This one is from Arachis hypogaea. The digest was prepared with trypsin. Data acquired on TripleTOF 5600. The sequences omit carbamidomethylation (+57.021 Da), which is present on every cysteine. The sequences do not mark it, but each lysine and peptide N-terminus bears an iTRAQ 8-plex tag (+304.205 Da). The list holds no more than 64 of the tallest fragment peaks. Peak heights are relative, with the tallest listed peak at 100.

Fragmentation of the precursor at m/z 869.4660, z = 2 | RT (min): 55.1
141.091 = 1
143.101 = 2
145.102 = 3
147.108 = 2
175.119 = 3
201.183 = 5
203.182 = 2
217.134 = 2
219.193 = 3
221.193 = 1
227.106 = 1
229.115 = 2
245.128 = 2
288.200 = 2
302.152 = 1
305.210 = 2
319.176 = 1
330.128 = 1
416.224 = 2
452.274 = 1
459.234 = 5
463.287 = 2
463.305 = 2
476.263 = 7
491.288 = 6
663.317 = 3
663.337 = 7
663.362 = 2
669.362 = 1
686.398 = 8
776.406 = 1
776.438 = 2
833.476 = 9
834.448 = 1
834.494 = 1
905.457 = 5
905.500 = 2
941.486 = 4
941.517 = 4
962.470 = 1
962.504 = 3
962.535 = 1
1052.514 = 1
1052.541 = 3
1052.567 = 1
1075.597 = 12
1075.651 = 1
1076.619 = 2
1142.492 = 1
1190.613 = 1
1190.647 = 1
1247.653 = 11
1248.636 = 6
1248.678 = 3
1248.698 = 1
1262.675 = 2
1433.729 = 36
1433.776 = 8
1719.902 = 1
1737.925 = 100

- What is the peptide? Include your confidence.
  1. WGDIEFPLPFGR: 99%

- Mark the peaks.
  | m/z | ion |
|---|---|
| 175.119 | y1 |
| 476.263 | y4 |
| 686.398 | y6 |
| 833.476 | y7 |
| 962.504 | y8 |
| 1075.597 | y9 |
| 1190.613 | y10 |
| 1247.653 | y11 |
| 491.288 | b1 |
| 663.337 | b3 |
| 776.438 | b4 |
| 905.457 | b5 |
| 1052.541 | b6 |
| 1262.675 | b8 |
| 459.234 | y4-NH3 |
| 669.362 | y6-NH3 |
| 463.305 | a1 |
| 1737.925 | prec |
| 302.152 | int PFG |

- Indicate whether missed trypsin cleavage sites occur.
  No missed cleavages.

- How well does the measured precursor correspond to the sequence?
  Calculated m/z: 869.4669; error: -1.1 ppm.

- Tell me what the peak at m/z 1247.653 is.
  The ion observed at m/z 1247.653 is y11. It represents the last 11 residues (GDIEFPLPFGR), charge 1+.

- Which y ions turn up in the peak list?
  y1, y4, y6, y7, y8, y9, y10 and y11.